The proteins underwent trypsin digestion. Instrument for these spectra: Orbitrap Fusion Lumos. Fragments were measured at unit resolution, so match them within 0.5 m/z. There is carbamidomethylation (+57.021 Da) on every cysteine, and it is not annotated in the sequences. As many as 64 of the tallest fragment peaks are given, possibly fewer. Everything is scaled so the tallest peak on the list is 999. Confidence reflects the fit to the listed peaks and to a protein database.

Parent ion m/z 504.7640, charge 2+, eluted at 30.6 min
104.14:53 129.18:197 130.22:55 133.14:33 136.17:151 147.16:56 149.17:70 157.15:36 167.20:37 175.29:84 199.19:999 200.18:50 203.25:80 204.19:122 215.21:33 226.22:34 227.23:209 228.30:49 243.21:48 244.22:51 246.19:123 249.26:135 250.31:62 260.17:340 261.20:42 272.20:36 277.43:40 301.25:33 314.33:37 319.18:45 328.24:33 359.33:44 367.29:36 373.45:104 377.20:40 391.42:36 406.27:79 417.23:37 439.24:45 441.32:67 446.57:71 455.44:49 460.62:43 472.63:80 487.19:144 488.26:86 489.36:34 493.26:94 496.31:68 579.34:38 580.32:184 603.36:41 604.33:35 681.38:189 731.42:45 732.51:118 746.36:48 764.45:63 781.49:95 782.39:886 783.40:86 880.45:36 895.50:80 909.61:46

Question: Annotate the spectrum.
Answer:
y1: 147.16
y2: 204.19
y3: 319.18
y4: 406.27
y5: 493.26
y6: 580.32
y7: 681.38
y8: 782.39
y9: 895.50
b2: 227.23
b3: 328.24
b6: 603.36
y1-H2O: 129.18
y3-H2O: 301.25
y8-H2O: 764.45
a2: 199.19
y8 M+1: 783.40

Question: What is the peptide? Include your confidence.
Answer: LITTSSSDGK
ID confidence: confident, 99%

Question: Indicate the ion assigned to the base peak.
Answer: That peak, m/z 199.19, is a2: the first 2 residues (LI), charge 1+, minus CO.

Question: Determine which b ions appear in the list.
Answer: b2, b3 and b6.

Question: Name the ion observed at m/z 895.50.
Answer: The peak at m/z 895.50 comes from y9, that is, the last 9 residues (ITTSSSDGK), charge 1+.